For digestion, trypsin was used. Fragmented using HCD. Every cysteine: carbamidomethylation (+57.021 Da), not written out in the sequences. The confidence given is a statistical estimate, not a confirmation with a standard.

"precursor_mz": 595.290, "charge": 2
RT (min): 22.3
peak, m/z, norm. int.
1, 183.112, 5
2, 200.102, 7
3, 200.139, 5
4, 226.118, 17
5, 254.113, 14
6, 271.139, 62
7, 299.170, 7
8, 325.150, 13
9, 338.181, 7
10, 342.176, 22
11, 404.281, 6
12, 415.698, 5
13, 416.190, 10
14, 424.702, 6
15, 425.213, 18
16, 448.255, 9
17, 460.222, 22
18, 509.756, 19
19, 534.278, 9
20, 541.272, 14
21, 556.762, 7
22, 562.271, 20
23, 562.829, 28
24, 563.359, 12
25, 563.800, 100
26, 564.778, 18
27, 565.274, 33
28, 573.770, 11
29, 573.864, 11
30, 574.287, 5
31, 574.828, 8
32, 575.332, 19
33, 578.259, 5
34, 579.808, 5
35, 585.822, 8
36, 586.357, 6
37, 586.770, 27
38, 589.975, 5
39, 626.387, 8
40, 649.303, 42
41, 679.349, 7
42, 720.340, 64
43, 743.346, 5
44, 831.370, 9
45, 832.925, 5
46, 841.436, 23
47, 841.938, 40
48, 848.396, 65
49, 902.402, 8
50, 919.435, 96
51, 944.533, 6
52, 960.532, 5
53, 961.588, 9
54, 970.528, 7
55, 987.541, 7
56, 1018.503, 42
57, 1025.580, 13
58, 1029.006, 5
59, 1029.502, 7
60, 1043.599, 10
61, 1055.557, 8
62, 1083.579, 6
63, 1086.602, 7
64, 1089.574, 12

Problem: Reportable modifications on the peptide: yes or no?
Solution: The answer is yes: carbamylation on the N-terminus.

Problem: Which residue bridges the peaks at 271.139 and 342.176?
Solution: The gap is 71.037, which matches alanine (A), residue mass 71.037.

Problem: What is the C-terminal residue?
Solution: Arginine (R)

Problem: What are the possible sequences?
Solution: (carb)-QVAQASHSYR [very strong, 99%]

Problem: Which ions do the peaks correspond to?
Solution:
* 338.181 = y2
* 425.213 = y3
* 562.271 = y4
* 649.303 = y5
* 720.340 = y6
* 848.396 = y7
* 424.702 = y7^2
* 919.435 = y8
* 460.222 = y8^2
* 1018.503 = y9
* 509.756 = y9^2
* 271.139 = b2
* 342.176 = b3
* 541.272 = b5
* 831.370 = y7-NH3
* 415.698 = y7-H2O^2
* 416.190 = y7-NH3^2
* 902.402 = y8-NH3
* 254.113 = b2-NH3
* 586.770 = precursor-NH3^2
* 200.102 = int(AQ)
* 299.170 = int(VAQ)

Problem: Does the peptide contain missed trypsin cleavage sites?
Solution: No.